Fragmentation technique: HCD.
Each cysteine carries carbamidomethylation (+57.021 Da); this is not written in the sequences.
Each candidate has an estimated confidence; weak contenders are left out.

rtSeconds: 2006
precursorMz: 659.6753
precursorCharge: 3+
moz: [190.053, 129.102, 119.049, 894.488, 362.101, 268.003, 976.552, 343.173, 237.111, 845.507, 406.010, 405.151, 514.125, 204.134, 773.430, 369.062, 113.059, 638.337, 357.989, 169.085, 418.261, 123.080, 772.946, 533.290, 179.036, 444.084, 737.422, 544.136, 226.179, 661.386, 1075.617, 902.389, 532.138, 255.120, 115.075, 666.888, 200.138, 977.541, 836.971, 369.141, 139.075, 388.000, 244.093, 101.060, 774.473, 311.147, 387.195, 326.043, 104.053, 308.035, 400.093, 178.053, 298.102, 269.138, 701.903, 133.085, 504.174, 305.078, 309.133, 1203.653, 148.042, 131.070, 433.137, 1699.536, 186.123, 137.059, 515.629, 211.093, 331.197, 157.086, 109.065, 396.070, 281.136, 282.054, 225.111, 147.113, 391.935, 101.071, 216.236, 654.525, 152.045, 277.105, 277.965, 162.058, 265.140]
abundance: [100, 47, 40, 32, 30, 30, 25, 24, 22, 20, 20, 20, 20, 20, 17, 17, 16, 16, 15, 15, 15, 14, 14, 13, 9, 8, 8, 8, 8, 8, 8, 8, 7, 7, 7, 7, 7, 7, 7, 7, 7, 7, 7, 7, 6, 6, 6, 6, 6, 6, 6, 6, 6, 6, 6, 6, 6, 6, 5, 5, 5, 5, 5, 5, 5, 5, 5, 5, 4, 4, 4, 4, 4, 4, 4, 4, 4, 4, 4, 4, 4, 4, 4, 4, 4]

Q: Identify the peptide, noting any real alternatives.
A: [+42.0106]-M[+15.9949]DGAAAAKQVMALKDTIGK (99%)

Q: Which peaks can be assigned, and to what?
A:
147.113: y1
204.134: y2
418.261: y4
533.290: y5
661.386: y6
331.197: y6 2+
774.473: y7
845.507: y8
976.552: y9
1075.617: y10
701.903: y13 2+
737.422: y14 2+
772.946: y15 2+
836.971: y17 2+
894.488: y18 2+
190.053: b1
305.078: b2
362.101: b3
433.137: b4
504.174: b5
902.389: b9
129.102: y1-H2O
186.123: y2-H2O
298.102: b3-CH4SO
369.141: b4-CH4SO
162.058: a1
638.337: parent-CH4SO 3+
244.093: int. DGA
101.071: imm Q
104.053: imm M

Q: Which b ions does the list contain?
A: b1, b2, b3, b4, b5 and b9.